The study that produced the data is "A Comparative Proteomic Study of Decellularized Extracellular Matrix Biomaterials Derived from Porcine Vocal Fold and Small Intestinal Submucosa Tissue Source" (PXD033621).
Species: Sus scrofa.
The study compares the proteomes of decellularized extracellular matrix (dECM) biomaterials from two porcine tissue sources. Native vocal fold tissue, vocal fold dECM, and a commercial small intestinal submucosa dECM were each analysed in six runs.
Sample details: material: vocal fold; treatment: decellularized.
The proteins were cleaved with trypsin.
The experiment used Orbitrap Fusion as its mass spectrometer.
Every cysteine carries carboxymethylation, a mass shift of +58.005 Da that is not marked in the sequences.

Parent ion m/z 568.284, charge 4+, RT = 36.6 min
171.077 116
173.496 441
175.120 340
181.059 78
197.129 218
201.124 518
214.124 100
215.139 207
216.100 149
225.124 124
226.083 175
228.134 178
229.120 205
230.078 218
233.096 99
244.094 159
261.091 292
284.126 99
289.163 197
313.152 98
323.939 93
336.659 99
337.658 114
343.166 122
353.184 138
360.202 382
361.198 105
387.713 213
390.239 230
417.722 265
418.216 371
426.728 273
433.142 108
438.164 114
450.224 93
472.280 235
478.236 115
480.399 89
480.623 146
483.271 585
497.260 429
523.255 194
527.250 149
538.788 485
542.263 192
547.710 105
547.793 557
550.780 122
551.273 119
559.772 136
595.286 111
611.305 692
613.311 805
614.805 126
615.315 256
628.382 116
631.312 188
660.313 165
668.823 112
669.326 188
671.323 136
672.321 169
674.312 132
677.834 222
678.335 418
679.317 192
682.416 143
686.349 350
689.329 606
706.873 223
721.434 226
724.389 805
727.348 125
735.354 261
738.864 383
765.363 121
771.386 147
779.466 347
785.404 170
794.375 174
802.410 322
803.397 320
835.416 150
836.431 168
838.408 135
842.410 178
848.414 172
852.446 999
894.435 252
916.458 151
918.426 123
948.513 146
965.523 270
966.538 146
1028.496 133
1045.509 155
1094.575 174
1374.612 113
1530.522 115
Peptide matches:
* KKMEGDLNEMEIQLNHANR (99%)
Modified residues: none | Chemical formula: C93H156N30O32S2 | Calculated mass: 2269.0943 Da | Bonds covered: 13 of 18 | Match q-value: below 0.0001 | Neutral mass: 2269.107 Da | Stretches of unproven order: K1-D6
Marked peaks:
mz,ion
175.120,y1
289.163,y2
360.202,y3
497.260,y4
611.305,y5
724.389,y6
852.446,y7
426.728,y7++
965.523,y8
483.271,y8++
1094.575,y9
547.793,y9++
613.311,y10++
677.834,y11++
689.329,b6
802.410,b7
916.458,b8
1045.509,b9
523.255,b9++
835.416,y7-NH3
418.216,y7-NH3++
948.513,y8-NH3
538.788,y9-H2O++
668.823,y11-H2O++
669.326,y11-NH3++
671.323,b6-H2O
336.659,b6-NH3++
450.224,b8-NH3++
765.363,b13-NH3++
201.124,int DL-CO
216.100,int NE-CO
226.083,int NE-H2O
228.134,int LN
229.120,int DL
233.096,int ME-CO
244.094,int NE
261.091,int ME
433.142,int MEGD